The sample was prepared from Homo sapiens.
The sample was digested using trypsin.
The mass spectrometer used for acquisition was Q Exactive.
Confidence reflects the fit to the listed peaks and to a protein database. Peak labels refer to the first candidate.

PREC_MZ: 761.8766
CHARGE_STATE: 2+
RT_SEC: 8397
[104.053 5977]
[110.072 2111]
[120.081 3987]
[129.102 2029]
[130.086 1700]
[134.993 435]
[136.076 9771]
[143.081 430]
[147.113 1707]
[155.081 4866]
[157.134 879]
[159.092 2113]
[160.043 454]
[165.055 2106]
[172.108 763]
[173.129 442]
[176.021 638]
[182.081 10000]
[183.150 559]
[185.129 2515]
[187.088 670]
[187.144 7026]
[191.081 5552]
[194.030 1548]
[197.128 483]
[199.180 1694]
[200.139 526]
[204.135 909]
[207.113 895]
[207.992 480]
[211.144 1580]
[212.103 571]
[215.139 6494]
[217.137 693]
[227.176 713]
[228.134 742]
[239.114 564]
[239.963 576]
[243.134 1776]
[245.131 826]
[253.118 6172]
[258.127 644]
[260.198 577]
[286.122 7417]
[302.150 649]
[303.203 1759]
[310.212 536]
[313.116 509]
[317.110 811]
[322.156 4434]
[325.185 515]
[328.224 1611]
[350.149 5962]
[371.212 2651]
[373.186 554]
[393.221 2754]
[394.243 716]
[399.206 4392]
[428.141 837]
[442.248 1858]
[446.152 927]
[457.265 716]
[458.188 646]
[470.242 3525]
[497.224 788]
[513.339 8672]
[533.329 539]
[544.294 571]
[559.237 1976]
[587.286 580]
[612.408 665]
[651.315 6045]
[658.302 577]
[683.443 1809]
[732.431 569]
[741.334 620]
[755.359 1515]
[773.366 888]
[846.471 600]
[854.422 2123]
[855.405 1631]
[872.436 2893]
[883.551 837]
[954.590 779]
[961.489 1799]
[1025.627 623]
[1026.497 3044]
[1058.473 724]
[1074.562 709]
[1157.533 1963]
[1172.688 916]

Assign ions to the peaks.
182.08: y1 | 253.12: y2 | 651.32: y6 | 215.14: b2 | 328.22: b3 | 457.27: b4 | 544.29: b5 | 773.37: b7 | 872.44: b8 | 1026.50: b10 | 197.13: b2-H2O | 310.21: b3-H2O | 755.36: b7-H2O | 854.42: b8-H2O | 855.41: b8-NH3 | 187.14: a2 | 286.12: internal PGM | 302.15: internal GML | 317.11: internal SND | 399.21: internal PGML | 446.15: internal ESND | 470.24: internal PGMLA | 104.05: imm(M) | 136.08: imm(Y)

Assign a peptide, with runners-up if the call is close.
{"TILESNDVPGMLAY": "almost certain"}

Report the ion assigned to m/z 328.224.
What appears at m/z 328.224 is b3, namely the first 3 residues (TIL), charge 1+.

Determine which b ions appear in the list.
b2, b3, b4, b5, b7, b8 and b10.

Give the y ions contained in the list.
y1, y2 and y6.

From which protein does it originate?
26S proteasome non-ATPase regulatory subunit 1 (PSMD1, Q99460), residues 166 to 179.